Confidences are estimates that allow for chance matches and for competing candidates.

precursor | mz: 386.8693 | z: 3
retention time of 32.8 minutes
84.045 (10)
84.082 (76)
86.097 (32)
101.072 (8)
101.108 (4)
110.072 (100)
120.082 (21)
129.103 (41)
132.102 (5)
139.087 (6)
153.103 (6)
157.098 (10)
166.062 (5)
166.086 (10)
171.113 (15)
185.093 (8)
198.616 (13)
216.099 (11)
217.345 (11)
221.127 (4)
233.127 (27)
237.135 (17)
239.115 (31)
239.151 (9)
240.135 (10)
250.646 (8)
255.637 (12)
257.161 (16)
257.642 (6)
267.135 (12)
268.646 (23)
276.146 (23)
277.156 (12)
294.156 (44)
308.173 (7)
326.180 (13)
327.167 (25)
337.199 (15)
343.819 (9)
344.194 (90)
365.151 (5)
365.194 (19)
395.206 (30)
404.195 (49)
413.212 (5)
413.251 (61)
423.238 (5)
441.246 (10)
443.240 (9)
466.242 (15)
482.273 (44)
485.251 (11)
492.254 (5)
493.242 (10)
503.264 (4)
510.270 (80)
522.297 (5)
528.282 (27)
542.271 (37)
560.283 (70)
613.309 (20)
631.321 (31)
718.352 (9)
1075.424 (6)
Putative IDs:
1. KQSPSAGVHTF, probability 0.99
Mods: none
Elemental formula: C51H79N15O16
Monoisotopic mass: 1157.5829 Da
Precursor error: +2.7 ppm
Share of listed intensity explained: 76%
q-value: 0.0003
From protein: WD and tetratricopeptide repeats protein 1 (WDTC1, Q8N5D0)
Taxon: Homo sapiens
Precursor neutral mass: 1157.586 Da
Annotation: immonium Q-NH3 (84.045) | immonium K-NH3 (84.082) | immonium Q (101.072) | a1 (101.108) | immonium H (110.072) | immonium F (120.082) | internal GV-CO (129.103) | internal GV (157.098) | y1 (166.086) | internal SP (185.093) | internal QS (216.099) | b4²⁺ (221.127) | internal VH (237.135) | internal HT (239.115) | b2-H2O (239.151) | b2-NH3 (240.135) | b5-H2O²⁺ (255.637) | b2 (257.161) | y2 (267.135) | internal GVH (294.156) | b3-H2O (326.180) | b3-NH3 (327.167) | b3 (344.194) | internal AGVH (365.194) | internal GVHT (395.206) | y3 (404.195) | a4 (413.251) | b4-H2O (423.238) | b4 (441.246) | y4-H2O (485.251) | y4 (503.264) | b5-H2O (510.270) | b5 (528.282) | y5-H2O (542.271) | y5 (560.283) | y6-H2O (613.309) | y6 (631.321) | y7 (718.352)

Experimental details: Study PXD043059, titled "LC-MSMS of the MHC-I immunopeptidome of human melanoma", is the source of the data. Organism: Homo sapiens. Experimental condition: extract: MHC class I immunoprecipitated peptides. The peptides were not produced by a protease digestion step. Analysis was carried out on orbitrap.